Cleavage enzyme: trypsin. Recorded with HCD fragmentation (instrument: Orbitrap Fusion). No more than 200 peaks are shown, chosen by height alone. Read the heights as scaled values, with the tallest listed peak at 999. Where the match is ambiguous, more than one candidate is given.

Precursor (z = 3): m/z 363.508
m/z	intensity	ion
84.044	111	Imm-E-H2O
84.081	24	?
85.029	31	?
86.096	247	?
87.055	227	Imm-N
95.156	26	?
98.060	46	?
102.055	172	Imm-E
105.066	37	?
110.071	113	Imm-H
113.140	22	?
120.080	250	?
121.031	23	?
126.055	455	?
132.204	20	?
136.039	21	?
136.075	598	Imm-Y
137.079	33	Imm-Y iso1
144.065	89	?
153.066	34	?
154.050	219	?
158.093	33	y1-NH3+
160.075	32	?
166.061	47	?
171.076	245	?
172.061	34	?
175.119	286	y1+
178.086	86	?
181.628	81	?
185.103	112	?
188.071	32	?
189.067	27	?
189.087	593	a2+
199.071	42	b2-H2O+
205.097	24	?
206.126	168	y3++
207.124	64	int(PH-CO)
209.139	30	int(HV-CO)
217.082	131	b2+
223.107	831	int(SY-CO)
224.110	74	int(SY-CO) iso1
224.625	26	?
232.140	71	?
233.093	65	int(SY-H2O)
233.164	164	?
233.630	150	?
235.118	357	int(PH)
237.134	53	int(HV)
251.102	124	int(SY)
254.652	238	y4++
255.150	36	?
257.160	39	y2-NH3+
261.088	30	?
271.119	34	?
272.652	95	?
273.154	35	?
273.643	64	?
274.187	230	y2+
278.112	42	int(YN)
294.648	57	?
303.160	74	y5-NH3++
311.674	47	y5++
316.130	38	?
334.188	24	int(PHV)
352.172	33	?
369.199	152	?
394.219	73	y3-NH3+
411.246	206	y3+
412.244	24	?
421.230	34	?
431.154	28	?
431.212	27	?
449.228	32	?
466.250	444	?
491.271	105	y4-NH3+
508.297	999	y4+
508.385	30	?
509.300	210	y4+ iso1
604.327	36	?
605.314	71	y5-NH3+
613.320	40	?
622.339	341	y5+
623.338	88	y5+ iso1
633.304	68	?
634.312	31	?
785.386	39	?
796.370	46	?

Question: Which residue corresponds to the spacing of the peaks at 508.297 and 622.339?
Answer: The observed gap, 114.042, agrees with the residue mass of asparagine (N), 114.043.

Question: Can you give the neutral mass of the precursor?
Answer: Computed: 1087.502 Da. Method: (m/z − 1.00728) × 3.

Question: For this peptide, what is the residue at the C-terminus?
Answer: R (arginine).

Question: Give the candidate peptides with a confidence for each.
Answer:
  SESYNPHVR [confident, 99%]

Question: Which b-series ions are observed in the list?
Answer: b2.

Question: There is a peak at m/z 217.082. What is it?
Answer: m/z 217.082 is due to b2+, that is, the first 2 residues (SE), charge 1+.

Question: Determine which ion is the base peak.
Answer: The identity of the m/z 508.297 peak is y4+: the last 4 residues (PHVR), charge 1+.

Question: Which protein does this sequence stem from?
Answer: 26S proteasome non-ATPase regulatory subunit 1 homolog A (RPN2A, O48844), residues 651 to 659; number of other genes with the same peptide: 5.